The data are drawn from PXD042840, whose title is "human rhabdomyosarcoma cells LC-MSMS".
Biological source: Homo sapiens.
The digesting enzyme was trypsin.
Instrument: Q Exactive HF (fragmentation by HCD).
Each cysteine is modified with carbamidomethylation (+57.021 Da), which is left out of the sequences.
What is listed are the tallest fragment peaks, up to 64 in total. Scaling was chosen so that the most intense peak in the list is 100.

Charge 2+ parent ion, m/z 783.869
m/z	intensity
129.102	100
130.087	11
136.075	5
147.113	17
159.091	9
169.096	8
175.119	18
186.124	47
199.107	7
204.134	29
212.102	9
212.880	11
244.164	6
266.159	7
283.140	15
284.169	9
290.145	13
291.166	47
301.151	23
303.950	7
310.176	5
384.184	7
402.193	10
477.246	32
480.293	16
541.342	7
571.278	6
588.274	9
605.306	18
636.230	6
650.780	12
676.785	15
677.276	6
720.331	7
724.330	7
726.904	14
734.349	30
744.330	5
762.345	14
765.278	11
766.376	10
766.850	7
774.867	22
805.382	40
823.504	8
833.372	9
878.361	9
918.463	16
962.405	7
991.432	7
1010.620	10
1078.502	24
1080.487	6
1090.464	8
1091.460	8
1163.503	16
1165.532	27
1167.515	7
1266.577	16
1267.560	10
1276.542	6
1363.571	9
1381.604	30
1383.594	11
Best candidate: GKDTSCLAEQWSGK [99%]
Modifications: only the fixed ones | Theoretical neutral mass: 1565.7144 Da | Explained intensity: 64% | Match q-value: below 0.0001
Labelled peaks: y1+ +K (147.113), y2+ +G (204.134), y3+ +S (291.166), y4+ +W (477.246), y5+ +Q (605.306), y6+ +E (734.349), y7+ +A (805.382), y8+ +L (918.463), y9+ +C (1078.502), y10+ +S (1165.532), y11+ +T (1266.577), y12+ +D (1381.604), b2+ +GK (186.124), b3+ +D (301.151), b4+ +T (402.193), b7+ +SCL (762.345), b8+ +A (833.372), y1-H2O+ (129.102), y1-NH3+ (130.087), y5-NH3+ (588.274), b2-NH3+ (169.096), b3-H2O+ (283.140), b4-H2O+ (384.184), b7-H2O+ (744.330), parent-H2O++ (774.867), Imm-W (159.091)